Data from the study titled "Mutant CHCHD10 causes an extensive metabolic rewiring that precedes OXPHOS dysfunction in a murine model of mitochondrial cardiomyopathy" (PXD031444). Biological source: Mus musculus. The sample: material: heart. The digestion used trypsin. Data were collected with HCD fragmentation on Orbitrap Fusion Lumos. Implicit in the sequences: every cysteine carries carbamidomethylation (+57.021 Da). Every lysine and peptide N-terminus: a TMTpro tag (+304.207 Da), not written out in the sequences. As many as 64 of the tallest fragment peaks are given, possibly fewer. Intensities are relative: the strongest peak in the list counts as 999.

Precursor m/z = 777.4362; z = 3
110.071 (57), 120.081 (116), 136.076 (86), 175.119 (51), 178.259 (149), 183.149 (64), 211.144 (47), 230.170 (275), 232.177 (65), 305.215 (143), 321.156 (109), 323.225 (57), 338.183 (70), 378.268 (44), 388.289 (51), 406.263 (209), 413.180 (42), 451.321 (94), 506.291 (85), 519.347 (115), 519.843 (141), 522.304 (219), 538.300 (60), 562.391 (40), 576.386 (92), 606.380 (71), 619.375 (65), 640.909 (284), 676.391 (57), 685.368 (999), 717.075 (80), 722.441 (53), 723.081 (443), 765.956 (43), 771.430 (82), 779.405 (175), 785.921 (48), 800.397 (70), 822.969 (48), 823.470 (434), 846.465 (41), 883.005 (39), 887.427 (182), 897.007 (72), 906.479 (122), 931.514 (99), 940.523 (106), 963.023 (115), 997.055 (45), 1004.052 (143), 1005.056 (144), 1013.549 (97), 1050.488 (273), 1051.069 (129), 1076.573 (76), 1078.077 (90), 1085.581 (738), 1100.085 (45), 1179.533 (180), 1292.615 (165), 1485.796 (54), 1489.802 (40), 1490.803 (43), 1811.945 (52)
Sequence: TISKLEYSDFSIRY - high, 99%
Modifications: only the fixed ones; Theoretical neutral mass: 2329.2815 Da; Error: +2.3 ppm; Explained intensity: 54%; Bond coverage: 12 of 13; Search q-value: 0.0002; Neutral mass: 2329.287 Da; Stretches of unproven order: R13-Y14
Fragment assignments:
110.071 57 ?
120.081 116 immonium F
136.076 86 immonium Y
175.119 51 ?
178.259 149 ?
183.149 64 ?
211.144 47 ?
230.170 275 ?
232.177 65 ?
305.215 143 intact tag
321.156 109 y2-NH3
323.225 57 ?
338.183 70 y2
378.268 44 a1
388.289 51 ?
406.263 209 b1
413.180 42 ?
451.321 94 ?
506.291 85 ?
519.347 115 b2
519.843 141 b4++
522.304 219 ?
538.300 60 y4
562.391 40 ?
576.386 92 b5++
606.380 71 b3
619.375 65 ?
640.909 284 b6++
676.391 57 ?
685.368 999 y5
717.075 80 ?
722.441 53 b7++
723.081 443 ?
765.956 43 b8++
771.430 82 parent-H2O+++
779.405 175 ?
785.921 48 ?
800.397 70 y6
822.969 48 ?
823.470 434 b9++
846.465 41 ?
883.005 39 ?
887.427 182 y7
897.007 72 b10++
906.479 122 y12++
931.514 99 b11-H2O++
940.523 106 b11++
963.023 115 y13++
997.055 45 b12++
1004.052 143 ?
1005.056 144 ?
1013.549 97 ?
1050.488 273 y8
1051.069 129 ?
1076.573 76 ?
1078.077 90 ?
1085.581 738 ?
1100.085 45 ?
1179.533 180 y9
1292.615 165 y10
1485.796 54 ?
1489.802 40 ?
1490.803 43 ?
1811.945 52 y12